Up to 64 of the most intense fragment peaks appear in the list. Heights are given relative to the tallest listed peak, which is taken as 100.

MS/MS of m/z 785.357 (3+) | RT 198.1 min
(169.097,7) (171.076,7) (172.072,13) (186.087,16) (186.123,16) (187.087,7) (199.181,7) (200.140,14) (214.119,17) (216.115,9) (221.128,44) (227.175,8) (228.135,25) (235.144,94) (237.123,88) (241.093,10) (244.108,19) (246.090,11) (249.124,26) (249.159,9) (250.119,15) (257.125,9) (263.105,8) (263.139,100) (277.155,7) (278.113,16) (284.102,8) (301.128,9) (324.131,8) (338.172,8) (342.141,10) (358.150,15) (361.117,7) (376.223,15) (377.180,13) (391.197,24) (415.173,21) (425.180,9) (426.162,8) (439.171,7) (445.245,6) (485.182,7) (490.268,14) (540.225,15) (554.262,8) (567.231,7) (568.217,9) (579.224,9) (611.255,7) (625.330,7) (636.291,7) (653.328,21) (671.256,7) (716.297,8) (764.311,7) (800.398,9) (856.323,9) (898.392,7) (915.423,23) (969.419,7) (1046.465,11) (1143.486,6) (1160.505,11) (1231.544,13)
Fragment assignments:
m/z 172.072: internal-NG
m/z 186.087: internal-NA
m/z 186.123: internal-NV-CO
m/z 200.140: internal-IN-CO
m/z 214.119: internal-NV
m/z 216.115: internal-GW-CO
m/z 221.128: internal-TF-CO
m/z 228.135: internal-IN
m/z 235.144: a2
m/z 237.123: y2
m/z 244.108: internal-GW
m/z 246.090: internal-MN
m/z 249.124: internal-TF
m/z 249.159: internal-YI-CO
m/z 250.119: internal-NY-CO
m/z 257.125: internal-NAA
m/z 263.139: b2
m/z 277.155: internal-YI
m/z 278.113: internal-NY
m/z 301.128: internal-WN
m/z 338.172: y3
m/z 358.150: internal-GWN
m/z 361.117: internal-DMN
m/z 376.223: b3
m/z 391.197: internal-YIN
m/z 415.173: internal-GWNG
m/z 425.180: internal-NYF
m/z 426.162: internal-YFD
m/z 490.268: b4
m/z 554.262: internal-YINY
m/z 625.330: a5
m/z 653.328: b5
m/z 800.398: b6
m/z 898.392: b7-NH3
m/z 915.423: b7
m/z 1046.465: b8
m/z 1143.486: b9-NH3
m/z 1160.505: b9
m/z 1231.544: b10
Top hit: VYINYFDMNAANVGWNGSTFA
Assignment confidence: 99%
Other candidates: nothing close
Modified residues: none | Chemical formula: C108H148N26O32S | Monoisotopic mass: 2353.0474 Da | Cleavages seen: 11 of 20 | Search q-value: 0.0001 | Precursor neutral mass: 2353.049 Da

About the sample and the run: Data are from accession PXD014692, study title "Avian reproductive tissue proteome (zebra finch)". organism=Taeniopygia guttata. The sample: run type: fraction series; extract: RIPA buffer protein extract, SDS-PAGE in-gel tryptic digest. Cleavage enzyme: trypsin. These are HCD spectra acquired on Q Exactive.